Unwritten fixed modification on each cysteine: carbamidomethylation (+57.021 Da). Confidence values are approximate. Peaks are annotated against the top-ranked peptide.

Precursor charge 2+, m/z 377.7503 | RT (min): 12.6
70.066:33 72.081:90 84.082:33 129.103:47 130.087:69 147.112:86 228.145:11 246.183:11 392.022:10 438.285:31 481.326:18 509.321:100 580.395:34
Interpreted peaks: 70.066 imm. P, 72.081 imm. V, 84.082 imm. K-NH3, 129.103 y1-H2O, 130.087 y1-NH3, 147.112 y1, 228.145 b2, 246.183 y2, 438.285 b4, 481.326 a5, 509.321 b5
Ranked matches:
1. RAPLAVK	very strong
Chemical formula: C34H63N11O8 | Intensity explained: 92% | Bond coverage: 4 of 6 | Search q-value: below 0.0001 | Stretches of unproven order: R1-A2, P3-L4

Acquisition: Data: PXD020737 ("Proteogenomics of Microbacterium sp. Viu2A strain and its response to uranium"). Sample from Microbacterium sp. Sample details: strain: Viu2A. Proteolysis was carried out with trypsin. Mass spectrometer used: Q Exactive HF.